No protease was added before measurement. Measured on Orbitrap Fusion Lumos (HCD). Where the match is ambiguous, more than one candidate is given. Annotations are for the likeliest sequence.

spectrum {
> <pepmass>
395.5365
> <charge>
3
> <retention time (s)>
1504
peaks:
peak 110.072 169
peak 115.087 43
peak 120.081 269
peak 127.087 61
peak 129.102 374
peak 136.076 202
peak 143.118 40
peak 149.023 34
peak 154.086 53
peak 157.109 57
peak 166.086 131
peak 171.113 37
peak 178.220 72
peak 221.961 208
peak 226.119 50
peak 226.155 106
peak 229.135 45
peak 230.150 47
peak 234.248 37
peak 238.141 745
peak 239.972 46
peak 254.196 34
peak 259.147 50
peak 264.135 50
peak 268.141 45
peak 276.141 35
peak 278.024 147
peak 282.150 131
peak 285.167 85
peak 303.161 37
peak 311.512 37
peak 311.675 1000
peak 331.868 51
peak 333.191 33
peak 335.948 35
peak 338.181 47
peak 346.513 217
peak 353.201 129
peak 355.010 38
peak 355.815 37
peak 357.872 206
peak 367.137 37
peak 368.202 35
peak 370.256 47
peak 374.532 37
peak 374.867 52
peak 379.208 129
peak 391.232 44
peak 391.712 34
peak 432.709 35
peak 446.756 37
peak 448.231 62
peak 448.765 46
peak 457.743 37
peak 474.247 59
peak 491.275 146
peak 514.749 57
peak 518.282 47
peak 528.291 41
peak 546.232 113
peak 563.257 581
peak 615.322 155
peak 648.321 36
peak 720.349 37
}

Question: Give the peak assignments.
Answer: 166.086 [y1 +F]; 379.208 [y3 +GR]; 311.675 [y5++ +SR]; 514.749 [y8++ +QYD]; 285.167 [b2 +RQ]; 448.231 [b3 +Y]; 563.257 [b4 +D]; 518.282 [y4-NH3]; 303.161 [y5-NH3++]; 720.349 [y6-NH3]; 268.141 [b2-NH3]; 546.232 [b4-NH3]; 120.081 [imm F]; 136.076 [imm Y]

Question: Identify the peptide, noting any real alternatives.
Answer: RQYDSRGRF (confidence 99%)